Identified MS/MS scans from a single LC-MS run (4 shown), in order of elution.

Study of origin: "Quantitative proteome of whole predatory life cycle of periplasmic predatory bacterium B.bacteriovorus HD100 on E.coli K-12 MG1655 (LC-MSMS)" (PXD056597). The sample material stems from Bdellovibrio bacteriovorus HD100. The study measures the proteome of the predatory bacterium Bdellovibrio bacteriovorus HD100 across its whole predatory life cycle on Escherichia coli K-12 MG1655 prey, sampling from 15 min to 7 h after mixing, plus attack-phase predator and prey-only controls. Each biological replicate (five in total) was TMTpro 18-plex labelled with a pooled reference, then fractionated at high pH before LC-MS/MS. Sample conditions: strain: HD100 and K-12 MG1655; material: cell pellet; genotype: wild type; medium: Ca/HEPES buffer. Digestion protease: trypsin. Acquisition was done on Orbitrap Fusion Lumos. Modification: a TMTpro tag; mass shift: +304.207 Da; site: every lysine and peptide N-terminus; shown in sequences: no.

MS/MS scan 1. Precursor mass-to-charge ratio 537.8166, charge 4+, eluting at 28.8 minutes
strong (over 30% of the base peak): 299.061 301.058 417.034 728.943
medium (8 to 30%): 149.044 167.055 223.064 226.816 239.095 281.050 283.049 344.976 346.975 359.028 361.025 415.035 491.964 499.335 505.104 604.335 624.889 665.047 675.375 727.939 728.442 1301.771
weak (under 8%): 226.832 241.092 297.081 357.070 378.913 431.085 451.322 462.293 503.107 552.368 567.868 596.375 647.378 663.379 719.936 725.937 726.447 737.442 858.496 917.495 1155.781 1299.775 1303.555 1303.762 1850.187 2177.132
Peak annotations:
- y1, 451.322
- y4 2+, 499.335
- y5 2+, 567.868
- y5 3+, 378.913
- y6 2+, 596.375
- y7 2+, 624.889
- y9 2+, 737.442
- y9 3+, 491.964
- y13 2+, 858.496
- b4, 604.335
- b5, 675.375
- a2, 462.293
- a5, 647.378
Ranked matches:
- QGGGAPQGGHGGKK	almost certain, 99%
Mods: only the fixed ones
Matched intensity: 15%
Bonds covered: 8 of 13
Source protein: DEAD-box ATP-dependent RNA helicase RhpA (rhlE, Q6MR64)

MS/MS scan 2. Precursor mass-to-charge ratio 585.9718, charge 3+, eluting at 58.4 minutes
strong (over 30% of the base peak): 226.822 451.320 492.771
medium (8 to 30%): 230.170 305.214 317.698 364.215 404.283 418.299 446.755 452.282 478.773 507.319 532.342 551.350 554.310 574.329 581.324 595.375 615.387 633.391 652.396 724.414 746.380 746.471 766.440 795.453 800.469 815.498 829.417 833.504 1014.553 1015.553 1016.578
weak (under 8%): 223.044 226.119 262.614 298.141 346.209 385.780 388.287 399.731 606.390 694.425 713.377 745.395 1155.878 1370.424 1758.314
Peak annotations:
- y6, 574.329
- y8, 746.380
- b1, 452.282
- b2, 551.350
- b3, 652.396
- b5, 766.440
- y9-CH4SO, 829.417
- whole tag, 305.214
Ranked matches:
- FVTGGPM[Oxidation]GDAGLTGR	highly likely, 90%
Mods: oxidation on M7
Matched intensity: 18%
Bonds covered: 6 of 14
Source protein: S-adenosylmethionine synthase (metK, Q6MPK2)

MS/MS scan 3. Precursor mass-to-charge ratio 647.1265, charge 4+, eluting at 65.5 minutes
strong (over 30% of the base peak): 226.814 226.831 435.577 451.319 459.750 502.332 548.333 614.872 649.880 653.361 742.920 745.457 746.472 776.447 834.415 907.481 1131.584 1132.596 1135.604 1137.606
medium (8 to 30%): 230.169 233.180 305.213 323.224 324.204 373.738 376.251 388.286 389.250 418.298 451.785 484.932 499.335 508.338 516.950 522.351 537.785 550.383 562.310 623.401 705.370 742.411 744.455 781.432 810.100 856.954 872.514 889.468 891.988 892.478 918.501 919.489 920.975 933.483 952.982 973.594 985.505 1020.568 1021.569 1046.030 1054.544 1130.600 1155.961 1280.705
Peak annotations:
- y1, 451.319
- y2, 508.338
- y4 2+, 499.335
- y7 2+, 649.880
- y8 2+, 742.920
- b3, 548.333
- b5, 746.472
- b8, 973.594
- whole tag, 305.213
Ranked matches:
- SGVVVVGAQWGDEGKGK	almost certain, 99%
Mods: only the fixed ones
Matched intensity: 22%
Bonds covered: 8 of 16
Source protein: Adenylosuccinate synthetase (purA, Q6MN06)
Probable second peptide in the scan: GLVSDMIHGGTKD/3 at m/z 646.69, with b5 776.447, y5 781.432, b6 907.481, b7 1020.568

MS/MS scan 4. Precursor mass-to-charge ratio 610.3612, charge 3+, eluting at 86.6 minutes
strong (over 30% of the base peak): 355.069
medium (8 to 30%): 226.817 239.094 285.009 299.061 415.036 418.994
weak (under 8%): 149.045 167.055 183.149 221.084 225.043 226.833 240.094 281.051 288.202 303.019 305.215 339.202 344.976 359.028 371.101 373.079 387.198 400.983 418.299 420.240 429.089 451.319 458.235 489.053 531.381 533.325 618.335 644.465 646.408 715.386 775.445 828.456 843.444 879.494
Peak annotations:
- y2, 288.202
- y8, 828.456
- b1, 418.299
- b2, 531.381
- b3, 644.465
- whole tag, 305.215
Ranked matches:
- LLLLDEPTAGVDIR	highly likely, 90%
Mods: only the fixed ones
Matched intensity: 4%
Bonds covered: 5 of 13
Source protein: Putative ATP-binding component of a transport system (yadG, Q6ML88)
Probable second peptide in the scan: DLLEPLQPWGISR/3 at m/z 610.01, with b2 533.325, y5 618.335, b3 646.408, y6 715.386, b4 775.445, y7 843.444